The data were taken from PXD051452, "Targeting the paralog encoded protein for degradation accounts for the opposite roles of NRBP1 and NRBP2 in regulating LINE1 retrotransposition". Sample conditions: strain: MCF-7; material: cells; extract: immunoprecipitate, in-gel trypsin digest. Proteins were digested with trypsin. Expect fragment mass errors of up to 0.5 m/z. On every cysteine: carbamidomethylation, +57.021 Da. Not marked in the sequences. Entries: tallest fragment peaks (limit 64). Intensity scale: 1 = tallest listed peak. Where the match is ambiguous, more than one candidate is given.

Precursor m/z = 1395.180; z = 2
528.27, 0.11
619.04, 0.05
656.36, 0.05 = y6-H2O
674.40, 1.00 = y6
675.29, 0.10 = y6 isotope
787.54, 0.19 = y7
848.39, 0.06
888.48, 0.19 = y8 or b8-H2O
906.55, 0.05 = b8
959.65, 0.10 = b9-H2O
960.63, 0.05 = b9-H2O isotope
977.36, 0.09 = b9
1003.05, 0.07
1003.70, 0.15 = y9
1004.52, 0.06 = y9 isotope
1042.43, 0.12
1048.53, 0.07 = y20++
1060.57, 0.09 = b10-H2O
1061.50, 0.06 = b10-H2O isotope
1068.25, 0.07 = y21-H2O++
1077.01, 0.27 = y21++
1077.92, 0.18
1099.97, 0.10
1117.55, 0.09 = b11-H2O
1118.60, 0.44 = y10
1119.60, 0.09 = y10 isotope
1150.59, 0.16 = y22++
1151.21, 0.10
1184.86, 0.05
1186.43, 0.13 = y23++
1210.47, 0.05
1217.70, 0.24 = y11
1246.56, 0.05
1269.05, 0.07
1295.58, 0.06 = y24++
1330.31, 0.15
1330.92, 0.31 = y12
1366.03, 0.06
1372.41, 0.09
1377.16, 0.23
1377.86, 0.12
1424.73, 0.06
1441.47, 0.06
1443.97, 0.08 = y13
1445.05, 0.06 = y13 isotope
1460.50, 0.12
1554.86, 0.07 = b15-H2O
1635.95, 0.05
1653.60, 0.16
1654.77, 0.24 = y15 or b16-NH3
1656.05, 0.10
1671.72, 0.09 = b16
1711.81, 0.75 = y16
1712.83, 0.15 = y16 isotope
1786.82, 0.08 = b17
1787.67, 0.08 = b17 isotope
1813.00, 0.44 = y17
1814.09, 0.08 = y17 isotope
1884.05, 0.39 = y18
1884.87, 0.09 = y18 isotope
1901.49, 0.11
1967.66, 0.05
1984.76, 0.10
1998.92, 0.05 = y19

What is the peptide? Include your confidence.
SIW[Dioxidation]AFGPDATGPNILVDDTLPSEVDK
Estimated confidence: 0.85

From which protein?
116 kDa U5 small nuclear ribonucleoprotein component (EFTUD2, Q15029), residues 731 to 756.